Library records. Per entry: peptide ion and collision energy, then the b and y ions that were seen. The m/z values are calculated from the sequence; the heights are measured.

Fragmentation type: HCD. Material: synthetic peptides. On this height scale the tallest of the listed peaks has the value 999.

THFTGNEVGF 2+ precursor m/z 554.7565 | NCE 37
166.09 999 y_1
223.11 519 y_2
239.11 370 b_2
386.18 340 b_3
394.17 40 b_7(2+)
487.23 120 b_4
544.25 90 b_5
658.29 250 b_6
787.34 509 b_7
886.41 50 b_8

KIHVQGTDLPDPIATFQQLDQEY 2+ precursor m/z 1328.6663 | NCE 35
182.08 240 y_1
242.19 30 b_2
311.12 70 y_2
379.25 280 b_3
439.18 150 y_3
478.31 380 b_4
554.21 50 y_4
602.82 60 b_11(2+)
606.37 310 b_5
651.35 110 b_12(2+)
663.39 80 b_6
667.29 130 y_5
707.89 160 b_13(2+)
743.41 190 b_14(2+)
764.44 170 b_7
793.93 150 b_15(2+)
795.35 160 y_6
867.46 60 b_16(2+)
879.47 659 b_8
923.41 110 y_7
931.49 150 b_17(2+)
992.55 999 b_9
995.52 230 b_18(2+)
1052.07 120 b_19(2+)
1070.48 40 y_8
1089.61 60 b_10
1109.58 90 b_20(2+)
1173.61 60 b_21(2+)
1204.63 869 b_11
1238.13 50 b_22(2+)
1414.77 200 b_13
1485.81 80 b_14

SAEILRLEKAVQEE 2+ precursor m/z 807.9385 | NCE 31
148.06 120 y_1
159.08 290 b_2
277.10 80 y_2
288.12 999 b_3
401.20 729 b_4
405.16 240 y_3
504.23 60 y_4
514.29 390 b_5
551.30 100 y_9(2+)
556.33 160 b_10(2+)
575.27 30 y_5
605.86 80 b_11(2+)
607.84 260 y_10(2+)
664.38 340 y_11(2+)
669.89 140 b_12(2+)
670.39 170 b_6
703.36 90 y_6
728.90 200 y_12(2+)
734.41 190 b_13(2+)
764.42 60 y_13(2+)
783.47 80 b_7
912.51 380 b_8
1040.61 220 b_9
1101.59 659 y_9
1111.65 230 b_10
1210.72 430 b_11
1214.67 410 y_10
1327.76 70 y_11
1338.77 50 b_12
1456.80 30 y_12

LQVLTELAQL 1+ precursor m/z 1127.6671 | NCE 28
242.15 589 b_2
260.16 130 y_2
331.20 90 y_3
341.22 809 b_3
444.28 40 y_4
454.30 350 b_4
555.35 200 b_5
573.32 70 y_5
674.37 110 y_6
684.39 999 b_6
787.46 50 y_7
797.48 659 b_7
868.51 719 b_8
886.52 30 y_8
996.57 210 b_9

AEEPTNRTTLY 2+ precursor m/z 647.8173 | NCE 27
182.08 250 y_1
201.09 599 b_2
295.17 160 y_2
330.13 170 b_3
483.26 440 y_8(2+)
500.74 50 b_9(2+)
547.78 50 y_9(2+)
557.28 60 b_10(2+)
653.36 50 y_5
767.40 70 y_6
798.37 30 b_7
868.45 100 y_7
899.42 40 b_8
965.51 999 y_8
1000.47 230 b_9
1094.55 220 y_9
1113.55 110 b_10